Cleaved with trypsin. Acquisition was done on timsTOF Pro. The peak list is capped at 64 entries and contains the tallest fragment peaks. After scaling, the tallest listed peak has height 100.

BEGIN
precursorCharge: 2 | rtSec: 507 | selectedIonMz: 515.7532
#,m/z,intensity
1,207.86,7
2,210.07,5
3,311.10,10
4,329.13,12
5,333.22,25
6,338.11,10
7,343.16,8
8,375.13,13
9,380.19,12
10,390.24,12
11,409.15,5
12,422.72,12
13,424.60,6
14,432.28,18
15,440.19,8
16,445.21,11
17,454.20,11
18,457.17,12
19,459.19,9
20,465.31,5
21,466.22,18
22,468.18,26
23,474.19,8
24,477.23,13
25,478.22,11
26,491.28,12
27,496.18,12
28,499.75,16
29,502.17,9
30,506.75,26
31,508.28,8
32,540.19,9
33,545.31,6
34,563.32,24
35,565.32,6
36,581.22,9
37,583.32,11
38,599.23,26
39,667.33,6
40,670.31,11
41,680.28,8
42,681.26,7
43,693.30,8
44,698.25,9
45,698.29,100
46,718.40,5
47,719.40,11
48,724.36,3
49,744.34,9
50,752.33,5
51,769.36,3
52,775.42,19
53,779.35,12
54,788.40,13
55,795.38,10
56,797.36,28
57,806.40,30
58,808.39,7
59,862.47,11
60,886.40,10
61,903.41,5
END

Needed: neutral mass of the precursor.
1029.492 Da = 2 × (m/z − 1.00728).

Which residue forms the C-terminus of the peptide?
The residue is lysine (K).

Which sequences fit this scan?
SHNEMVVSK
Chance of being right: 99%
Lower-ranked matches: -

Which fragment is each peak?
333.22 -> y3, 432.28 -> y4, 468.18 -> b4, 506.75 -> parent-H2O++, 545.31 -> y5-H2O, 563.32 -> y5, 581.22 -> b5-H2O, 599.23 -> b5, 680.28 -> b6-H2O, 681.26 -> b6-NH3, 698.29 -> b6, 769.36 -> a7, 779.35 -> b7-H2O, 788.40 -> y7-H2O, 797.36 -> b7, 806.40 -> y7

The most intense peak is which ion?
mz=698.29; ion=b6; description=the first 6 residues (SHNEMV), charge 1+

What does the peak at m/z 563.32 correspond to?
The ion y5 accounts for m/z 563.32: the last 5 residues (MVVSK), charge 1+.

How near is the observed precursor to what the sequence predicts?
Using the theoretical m/z of 515.7529, one obtains an error of +0.5 ppm.

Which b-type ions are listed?
b4, b5, b6 and b7.